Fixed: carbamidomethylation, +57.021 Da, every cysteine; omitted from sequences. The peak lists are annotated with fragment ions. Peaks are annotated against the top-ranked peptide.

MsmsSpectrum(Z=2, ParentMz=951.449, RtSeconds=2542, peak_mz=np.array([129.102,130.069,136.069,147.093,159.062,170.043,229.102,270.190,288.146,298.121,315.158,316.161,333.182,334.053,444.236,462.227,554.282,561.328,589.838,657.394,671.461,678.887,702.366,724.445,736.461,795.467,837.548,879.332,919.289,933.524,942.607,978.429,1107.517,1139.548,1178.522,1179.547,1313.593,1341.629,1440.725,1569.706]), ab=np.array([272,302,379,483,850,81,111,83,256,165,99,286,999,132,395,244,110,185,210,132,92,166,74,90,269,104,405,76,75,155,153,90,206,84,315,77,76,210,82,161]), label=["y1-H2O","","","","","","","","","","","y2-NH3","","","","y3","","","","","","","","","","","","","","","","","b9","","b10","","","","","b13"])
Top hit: LDSDDRLYEAYVEWK
How sure: 90%
Modified residues: none
Explained intensity: 17%
Cleavages seen: 4 of 14
Residues the ladder does not order: L1-E9, Y11-V12, W14-K15

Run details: Conditions of this sample: run type: standard. Peptides were fragmented with HCD. The peptides are synthetic standards.